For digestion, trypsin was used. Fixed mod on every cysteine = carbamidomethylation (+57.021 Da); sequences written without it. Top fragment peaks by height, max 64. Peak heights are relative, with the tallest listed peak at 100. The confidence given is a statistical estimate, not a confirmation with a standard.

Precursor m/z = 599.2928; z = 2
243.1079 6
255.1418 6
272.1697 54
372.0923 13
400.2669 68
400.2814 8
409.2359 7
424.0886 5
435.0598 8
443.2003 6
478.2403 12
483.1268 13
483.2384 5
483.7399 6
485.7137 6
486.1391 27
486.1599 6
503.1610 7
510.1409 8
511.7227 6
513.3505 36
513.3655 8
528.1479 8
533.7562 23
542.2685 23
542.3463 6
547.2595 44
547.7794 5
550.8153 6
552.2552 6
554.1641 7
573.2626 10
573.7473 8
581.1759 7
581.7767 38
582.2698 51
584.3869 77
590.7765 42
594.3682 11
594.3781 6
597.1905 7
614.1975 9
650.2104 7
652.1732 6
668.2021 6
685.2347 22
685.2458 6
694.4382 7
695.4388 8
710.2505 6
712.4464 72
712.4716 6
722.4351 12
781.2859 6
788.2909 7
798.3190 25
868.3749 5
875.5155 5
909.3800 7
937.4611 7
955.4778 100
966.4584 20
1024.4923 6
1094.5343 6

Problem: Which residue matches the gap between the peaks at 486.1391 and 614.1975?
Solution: Gap of 128.0584 observed, consistent with residue mass 128.0586 for glutamine (Q).

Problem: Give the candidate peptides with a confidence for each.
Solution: NQY[Phospho]QALKPR (high)

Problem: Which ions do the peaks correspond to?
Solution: 243.1079 [b(2)], 255.1418 [y(2)-NH3], 272.1697 [y(2)], 372.0923 [internal QY[Phospho]], 400.2669 [y(3)], 478.2403 [y(7)²⁺], 486.1391 [b(3)], 513.3505 [y(4)], 533.7562 [y(8)-NH3²⁺], 542.2685 [y(8)²⁺], 584.3869 [y(5)], 590.7765 [precursor-NH3²⁺], 614.1975 [b(4)], 668.2021 [b(5)-NH3], 685.2347 [b(5)], 712.4464 [y(6)], 781.2859 [b(6)-NH3], 798.3190 [b(6)], 909.3800 [b(7)-NH3], 955.4778 [y(7)]

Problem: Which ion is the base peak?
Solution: The peak at m/z 955.4778 is assigned to y(7), which represents the last 7 residues (YQALKPR), charge 1+.

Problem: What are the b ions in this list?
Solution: b2, b3, b4, b5 and b6.

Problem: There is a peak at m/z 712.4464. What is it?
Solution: It is y(6) at m/z 712.4464: the last 6 residues (QALKPR), charge 1+.

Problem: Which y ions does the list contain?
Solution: y2, y3, y4, y5, y6, y7 and y8.